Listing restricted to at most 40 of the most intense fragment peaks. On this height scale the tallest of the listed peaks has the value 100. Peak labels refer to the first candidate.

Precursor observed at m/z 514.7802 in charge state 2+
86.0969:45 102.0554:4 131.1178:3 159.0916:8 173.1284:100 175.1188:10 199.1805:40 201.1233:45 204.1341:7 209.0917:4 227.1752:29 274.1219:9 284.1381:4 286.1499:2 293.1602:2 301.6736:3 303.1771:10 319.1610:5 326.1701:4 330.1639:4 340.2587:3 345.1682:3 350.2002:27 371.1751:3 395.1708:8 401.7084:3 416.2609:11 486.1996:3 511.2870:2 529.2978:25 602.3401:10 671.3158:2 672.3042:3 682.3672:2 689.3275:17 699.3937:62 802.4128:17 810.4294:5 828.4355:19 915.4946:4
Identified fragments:
- y1 +R, 175.1188
- y2 +Q, 303.1771
- y3 +L, 416.2609
- y4 +W, 602.3401
- y4++, 301.6736
- y5 +P, 699.3937
- y5++, 350.2002
- y6 +E, 828.4355
- b2 +SI, 201.1233
- b3 +E, 330.1639
- y2-NH3, 286.1499
- y4-NH3++, 293.1602
- y5-NH3, 682.3672
- y6-H2O, 810.4294
- a2, 173.1284
- int. PW, 284.1381
- Imm-L/I, 86.0969
- Imm-E, 102.0554
- Imm-W, 159.0916
Match: SIEPWLQR
Confidence: high, 99%
Monoisotopic mass: 1027.5451 Da
Error: +0.7 ppm
Explained intensity: 66%
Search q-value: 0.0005
Observed mass: 1027.546 Da
Order taken from the database: S1-I2
Likely co-fragmented peptide: ILIC(cam)PIDGK [z=2] - y2 204.1341, b2 227.1752, y3 319.1610, b3 340.2587, y5 529.2978, y6 689.3275, y7 802.4128, y8 915.4946

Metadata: The biological source of the sample is Psylliodes chrysocephalus. Recorded for this sample: material: whole body, adult females (pool of 4). Peptides were produced with trypsin as the protease. MS instrument: Q Exactive | fragmentation: HCD.